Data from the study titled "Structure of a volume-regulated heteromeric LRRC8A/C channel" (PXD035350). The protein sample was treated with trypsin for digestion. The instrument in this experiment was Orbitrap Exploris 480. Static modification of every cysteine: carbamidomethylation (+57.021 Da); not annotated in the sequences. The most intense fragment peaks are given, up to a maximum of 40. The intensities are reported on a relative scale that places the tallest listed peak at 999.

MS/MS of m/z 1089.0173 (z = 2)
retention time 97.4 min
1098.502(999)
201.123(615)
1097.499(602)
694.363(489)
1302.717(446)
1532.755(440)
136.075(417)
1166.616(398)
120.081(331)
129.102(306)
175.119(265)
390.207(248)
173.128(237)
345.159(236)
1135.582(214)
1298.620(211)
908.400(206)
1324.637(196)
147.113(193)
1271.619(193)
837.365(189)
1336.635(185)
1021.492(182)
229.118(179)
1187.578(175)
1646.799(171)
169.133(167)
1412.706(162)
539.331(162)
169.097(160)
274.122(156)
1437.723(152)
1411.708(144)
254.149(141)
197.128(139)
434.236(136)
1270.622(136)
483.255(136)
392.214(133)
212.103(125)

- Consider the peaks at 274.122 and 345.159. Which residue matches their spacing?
  The gap is 71.037, which matches alanine (A), residue mass 71.037.

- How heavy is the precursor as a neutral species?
  Result 2176.020 Da; calc: (m/z − 1.00728) × 2.

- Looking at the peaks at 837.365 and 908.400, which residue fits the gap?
  The two peaks differ by 71.035; this matches alanine (A), residue mass 71.037.

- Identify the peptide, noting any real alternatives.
  1) ICAWNPVSDLLASGSGDSTAR 0.99

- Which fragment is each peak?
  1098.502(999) ?
201.123(615) ?
1097.499(602) ?
694.363(489) ?
1302.717(446) ?
1532.755(440) y16
136.075(417) ?
1166.616(398) ?
120.081(331) ?
129.102(306) ?
175.119(265) y1
390.207(248) ?
173.128(237) ?
345.159(236) b3
1135.582(214) ?
1298.620(211) ?
908.400(206) y10
1324.637(196) ?
147.113(193) ?
1271.619(193) ?
837.365(189) y9
1336.635(185) y14
1021.492(182) y11
229.118(179) ?
1187.578(175) ?
1646.799(171) y17
169.133(167) ?
1412.706(162) ?
539.331(162) ?
169.097(160) ?
274.122(156) b2
1437.723(152) ?
1411.708(144) ?
254.149(141) ?
197.128(139) ?
434.236(136) y4
1270.622(136) ?
483.255(136) ?
392.214(133) ?
212.103(125) ?

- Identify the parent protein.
  F-box-like/WD repeat-containing protein TBL1Y (TBL1Y, Q9BQ87, Homo sapiens), residues 184 to 204 (shared; other genes: 4).

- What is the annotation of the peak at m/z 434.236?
  m/z 434.236 is labelled y4, which refers to the last 4 residues (STAR), charge 1+.

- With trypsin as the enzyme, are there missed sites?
  Count: 0.

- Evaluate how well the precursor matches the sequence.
  Computed m/z 1089.0182, giving -0.8 ppm error.